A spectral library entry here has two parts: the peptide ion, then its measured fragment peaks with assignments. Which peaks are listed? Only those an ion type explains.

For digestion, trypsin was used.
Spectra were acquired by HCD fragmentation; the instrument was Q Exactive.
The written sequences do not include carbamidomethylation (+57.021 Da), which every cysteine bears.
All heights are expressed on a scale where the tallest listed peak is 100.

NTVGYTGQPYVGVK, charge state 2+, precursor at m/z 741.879
101.071	9	Imm-Q
129.102	22	y(1)-H2O
130.086	12	y(1)-NH3
136.075	56	Imm-Y
147.112	31	y(1)
157.096	8	int. VG
159.076	5	int. TG
173.128	18	int. TV-CO
183.113	8	int. TV-H2O
186.087	7	int. GQ
188.102	73	a(2)
193.098	9	int. GY-CO
198.086	81	b(2)-H2O
199.070	10	b(2)-NH3
201.123	7	int. TV
216.097	100	b(2)
221.091	8	int. GY
233.128	21	int. PY-CO
237.122	6	int. YT-CO
258.143	9	int. TVG
261.122	27	int. PY
265.117	13	int. YT
287.133	11	int. TGQ
297.154	42	b(3)-H2O
303.201	46	y(3)
315.165	13	b(3)
322.139	8	int. GYT
354.176	10	b(4)-H2O
360.189	17	int. PYV
372.186	11	b(4)
402.270	22	y(4)
417.211	16	int. PYVG
516.275	10	int. PYVGV
662.384	91	y(6)
847.457	30	y(8)
948.510	32	y(9)
1111.571	8	y(10)
1168.584	27	y(11)
1169.589	29	y(11) isotope
Confidence: very strong